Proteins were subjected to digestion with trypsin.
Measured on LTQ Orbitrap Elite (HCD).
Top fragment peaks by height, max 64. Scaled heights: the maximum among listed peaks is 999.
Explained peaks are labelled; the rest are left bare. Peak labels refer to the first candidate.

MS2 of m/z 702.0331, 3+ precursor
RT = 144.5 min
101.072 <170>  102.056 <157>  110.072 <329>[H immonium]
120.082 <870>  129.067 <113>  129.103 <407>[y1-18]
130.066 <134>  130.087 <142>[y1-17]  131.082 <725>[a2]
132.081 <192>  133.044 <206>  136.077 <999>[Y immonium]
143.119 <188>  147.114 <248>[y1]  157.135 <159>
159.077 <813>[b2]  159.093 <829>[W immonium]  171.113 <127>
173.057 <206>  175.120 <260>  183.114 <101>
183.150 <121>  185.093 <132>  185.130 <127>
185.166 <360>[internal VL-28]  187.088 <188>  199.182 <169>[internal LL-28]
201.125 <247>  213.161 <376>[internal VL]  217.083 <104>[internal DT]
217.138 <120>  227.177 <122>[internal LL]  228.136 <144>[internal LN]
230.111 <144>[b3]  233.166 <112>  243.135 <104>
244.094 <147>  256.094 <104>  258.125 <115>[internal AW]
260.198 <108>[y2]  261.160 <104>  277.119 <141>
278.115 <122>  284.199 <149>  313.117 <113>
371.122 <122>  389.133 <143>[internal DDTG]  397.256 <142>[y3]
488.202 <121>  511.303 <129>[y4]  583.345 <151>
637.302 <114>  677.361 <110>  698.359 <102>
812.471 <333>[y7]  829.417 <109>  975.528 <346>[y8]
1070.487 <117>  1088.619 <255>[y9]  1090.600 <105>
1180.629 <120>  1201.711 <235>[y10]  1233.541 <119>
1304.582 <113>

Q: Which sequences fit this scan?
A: SAAWDDTGVLLYSTLNHIK
Match probability: 99%
Other contenders: none

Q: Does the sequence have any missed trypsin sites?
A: The peptide contains none.